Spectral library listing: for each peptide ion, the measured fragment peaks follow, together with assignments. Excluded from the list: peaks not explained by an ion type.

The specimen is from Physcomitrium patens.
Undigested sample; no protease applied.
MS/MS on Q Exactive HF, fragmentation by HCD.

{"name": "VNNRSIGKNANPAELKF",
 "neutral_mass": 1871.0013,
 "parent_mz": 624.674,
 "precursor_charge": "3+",
 "ms2": [[166.0863, 205, "y1"], [169.0974, 133, "internal PA"], [171.1127, 190, "internal IG"], [173.1284, 163, "internal SI-CO"], [186.1237, 149, "a2"], [201.1231, 245, "internal SI"], [242.1865, 228, "internal LK"], [294.1815, 322, "y2"], [298.1400, 320, "internal PAE"], [352.7028, 145, "y6++"], [407.2661, 175, "y3"], [411.2245, 292, "internal PAEL"], [492.2736, 194, "b9++"], [527.7927, 319, "b10++"], [539.3191, 153, "internal PAELK"], [584.8143, 394, "b11++"], [618.9984, 268, "p-NH3+++"], [656.3823, 147, "a6"], [668.8586, 212, "b13++"], [684.3785, 373, "b6"], [704.3992, 564, "y6"], [724.3707, 170, "b7-NH3"], [724.8707, 323, "b14-NH3++"], [733.3813, 999, "b14++"], [741.4004, 326, "b7"], [781.4110, 348, "b15-NH3++"], [789.9232, 750, "b15++"], [818.4459, 140, "y7"], [853.9662, 282, "b16++"], [869.4968, 258, "b8"], [1003.5187, 156, "y9"], [1004.5130, 166, "y9 isotope"], [1168.6206, 186, "b11"]]}
ID confidence: very strong, 99%

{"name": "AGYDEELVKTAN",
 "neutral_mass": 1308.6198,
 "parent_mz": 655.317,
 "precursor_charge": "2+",
 "ms2": [[133.0607, 413, "y1"], [136.0757, 999, "immonium Y"], [173.0921, 135, "internal TA"], [187.0714, 120, "y2-NH3"], [204.0979, 196, "y2"], [217.0823, 93, "internal DE-CO"], [245.0771, 147, "internal DE"], [279.0982, 234, "internal YD"], [292.1294, 133, "b3"], [305.1455, 90, "y3"], [336.1192, 159, "internal GYD"], [374.1203, 132, "internal DEE"], [407.1568, 284, "b4"], [433.2413, 827, "y4"], [487.2048, 97, "internal DEEL"], [518.1877, 79, "b5-H2O"], [532.3102, 466, "y5"], [544.7677, 84, "b10-H2O++"], [645.3950, 328, "y6"], [647.2312, 93, "b6-H2O"], [665.2421, 92, "b6"], [774.4365, 383, "y7"], [778.3248, 150, "b7"], [877.3964, 155, "b8"], [885.4645, 95, "y8-H2O"], [903.4805, 311, "y8"], [1018.5065, 479, "y9"], [1106.5369, 127, "b10"], [1159.5607, 77, "b11-H2O"], [1177.5778, 98, "b11"]]}
ID confidence: very strong, 99%